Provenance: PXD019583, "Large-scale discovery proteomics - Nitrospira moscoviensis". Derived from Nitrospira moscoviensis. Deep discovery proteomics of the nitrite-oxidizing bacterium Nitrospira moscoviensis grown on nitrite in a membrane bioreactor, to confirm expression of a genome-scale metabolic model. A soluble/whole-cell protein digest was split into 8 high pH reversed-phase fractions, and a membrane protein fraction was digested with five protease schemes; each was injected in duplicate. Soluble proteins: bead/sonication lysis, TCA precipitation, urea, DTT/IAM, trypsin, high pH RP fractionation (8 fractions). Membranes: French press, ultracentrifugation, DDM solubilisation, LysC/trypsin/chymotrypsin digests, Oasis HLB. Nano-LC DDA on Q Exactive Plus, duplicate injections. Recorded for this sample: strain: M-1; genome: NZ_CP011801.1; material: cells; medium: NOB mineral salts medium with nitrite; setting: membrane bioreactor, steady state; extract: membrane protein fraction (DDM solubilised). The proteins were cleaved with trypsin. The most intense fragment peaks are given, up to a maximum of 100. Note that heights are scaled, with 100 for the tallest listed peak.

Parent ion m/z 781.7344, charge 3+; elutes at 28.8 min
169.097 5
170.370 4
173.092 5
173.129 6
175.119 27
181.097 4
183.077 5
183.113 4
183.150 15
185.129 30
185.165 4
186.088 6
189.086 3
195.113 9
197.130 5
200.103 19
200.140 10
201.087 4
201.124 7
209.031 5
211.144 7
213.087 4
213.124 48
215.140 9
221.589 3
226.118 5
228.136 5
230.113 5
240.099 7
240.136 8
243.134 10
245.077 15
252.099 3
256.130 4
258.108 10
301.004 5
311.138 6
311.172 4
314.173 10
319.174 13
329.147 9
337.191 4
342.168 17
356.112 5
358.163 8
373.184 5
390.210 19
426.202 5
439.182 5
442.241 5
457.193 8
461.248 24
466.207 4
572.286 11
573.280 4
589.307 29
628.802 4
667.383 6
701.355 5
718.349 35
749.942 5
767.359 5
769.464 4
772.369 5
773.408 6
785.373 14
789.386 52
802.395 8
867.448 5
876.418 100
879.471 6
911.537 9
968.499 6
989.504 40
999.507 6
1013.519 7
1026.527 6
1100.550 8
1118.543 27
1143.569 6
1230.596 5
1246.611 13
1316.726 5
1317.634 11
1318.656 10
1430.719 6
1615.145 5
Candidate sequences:
#1 (fo)-ALEDEKAKLAQELSAEQAAGSR, 0.90
Modifications: formylation on the N-terminus; Formula: C97H163N29O38; Mass error: +4.3 ppm; Share of listed intensity explained: 75%; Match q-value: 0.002; Measured neutral mass: 2342.181 Da
Peak labels:
173.092 internal-AE-CO
173.129 internal-LS-CO
175.119 y1
183.077 internal-AE-H2O
183.113 internal-LS-H2O
185.129 a2
195.113 b2-H2O
200.103 internal-AQ
200.140 internal-KA
201.087 internal-AE
201.124 internal-LS
213.124 b2
215.140 internal-LE-CO
230.113 internal-QE-CO
240.099 internal-QE-H2O
243.134 internal-LE
245.077 internal-ED
258.108 internal-QE
311.138 internal-AQE-H2O
314.173 a3
319.174 y3
329.147 internal-AQE
342.168 b3
358.163 internal-LED
373.184 y4-NH3
390.210 y4
439.182 b4-H2O
457.193 b4
461.248 y5
572.286 y6-NH3
589.307 y6
718.349 y7
767.359 b7-H2O
772.369 y8-NH3
785.373 b7
789.386 y8
876.418 y9
879.471 y17^2+
968.499 b18-H2O^2+
989.504 y10
1118.543 y11
1246.611 y12
1317.634 y13
1430.719 y14